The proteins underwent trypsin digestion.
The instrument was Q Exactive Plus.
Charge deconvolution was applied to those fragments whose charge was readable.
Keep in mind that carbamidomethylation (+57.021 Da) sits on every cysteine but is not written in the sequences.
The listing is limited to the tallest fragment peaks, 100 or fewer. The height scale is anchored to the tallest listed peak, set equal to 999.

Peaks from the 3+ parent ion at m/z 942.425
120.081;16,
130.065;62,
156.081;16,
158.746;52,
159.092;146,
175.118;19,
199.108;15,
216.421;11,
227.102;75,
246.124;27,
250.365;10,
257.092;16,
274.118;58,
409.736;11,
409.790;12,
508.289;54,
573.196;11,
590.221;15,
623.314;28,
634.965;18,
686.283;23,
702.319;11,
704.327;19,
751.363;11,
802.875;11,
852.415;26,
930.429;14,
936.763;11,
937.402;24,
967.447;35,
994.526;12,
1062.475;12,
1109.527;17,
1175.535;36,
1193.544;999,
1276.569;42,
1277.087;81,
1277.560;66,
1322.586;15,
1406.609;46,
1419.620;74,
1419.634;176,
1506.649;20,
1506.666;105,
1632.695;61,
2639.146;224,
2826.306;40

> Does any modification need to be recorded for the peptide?
Nope.

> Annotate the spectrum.
175.118 y1 +R | 508.289 y4 +GLY | 623.314 y5 +D | 751.363 y6 +Q | 852.415 y7 +T | 967.447 y8 +D | 1193.544 y10 +PE | 1322.586 y11 +E | 1419.634 y12 +P | 1506.666 y13 +S | 1276.569 y22^2 | 2639.146 y23 +S | 274.118 b2 +WS | 590.221 b5 +SND | 1406.609 b12 | 1632.695 b14 +PE | 1175.535 y10-H2O | 930.429 y16-NH3^2 | 1109.527 y19-H2O^2 | 573.196 b5-NH3 | 686.283 b6-NH3 | 246.124 a2 | 936.763 precursor-NH3^3 | 199.108 int PE-CO | 227.102 int PE | 159.092 imm(W)

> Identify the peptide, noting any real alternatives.
WSSNDLMDKIESPEPEDTQDGLYR
Match confidence: 0.99